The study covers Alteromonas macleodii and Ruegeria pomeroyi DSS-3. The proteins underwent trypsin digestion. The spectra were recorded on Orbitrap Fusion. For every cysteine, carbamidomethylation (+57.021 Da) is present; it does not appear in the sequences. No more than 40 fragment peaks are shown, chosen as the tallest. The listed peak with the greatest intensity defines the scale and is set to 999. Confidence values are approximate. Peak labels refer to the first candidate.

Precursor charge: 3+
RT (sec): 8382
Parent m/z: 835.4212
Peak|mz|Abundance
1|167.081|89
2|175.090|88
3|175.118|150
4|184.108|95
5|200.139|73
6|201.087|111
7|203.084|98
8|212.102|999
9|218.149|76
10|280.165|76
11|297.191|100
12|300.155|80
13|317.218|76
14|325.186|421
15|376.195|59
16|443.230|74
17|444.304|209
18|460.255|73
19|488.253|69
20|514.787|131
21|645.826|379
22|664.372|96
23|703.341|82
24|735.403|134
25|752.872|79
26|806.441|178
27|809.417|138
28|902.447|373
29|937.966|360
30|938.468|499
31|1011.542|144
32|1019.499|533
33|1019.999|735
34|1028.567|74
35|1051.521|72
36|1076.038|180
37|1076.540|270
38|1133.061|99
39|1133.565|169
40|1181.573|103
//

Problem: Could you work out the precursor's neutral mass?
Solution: From (m/z − 1.00728) × 3 we get 2503.242 Da.

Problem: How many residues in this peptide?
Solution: Number of residues: 23.

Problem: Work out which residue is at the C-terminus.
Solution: R, that is, arginine.

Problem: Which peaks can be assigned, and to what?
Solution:
175.118  y1
444.304  y3
280.165  y4^2
1028.567  y9
514.787  y9^2
645.826  y11^2
703.341  y12^2
752.872  y13^2
809.417  y14^2
902.447  y16^2
937.966  y17^2
1019.499  y18^2
1076.038  y19^2
1133.061  y20^2
1011.542  y9-17
300.155  internal GEL
325.186  internal PNI
938.468  y17^2 M+1
1019.999  y18^2 M+1
1076.540  y19^2 M+1
1133.565  y20^2 M+1

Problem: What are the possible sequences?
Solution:
1. AAPNIYAGELVDMMPGLMADLRR [firm]
Probable second peptide in the scan: AMTDFASASAEVAAENMAAFAEVAK, 3+, precursor 835.05. Ions: b2 203.084, y2 218.149, y3 317.218, y7 735.403, y8 806.441, y10 1051.521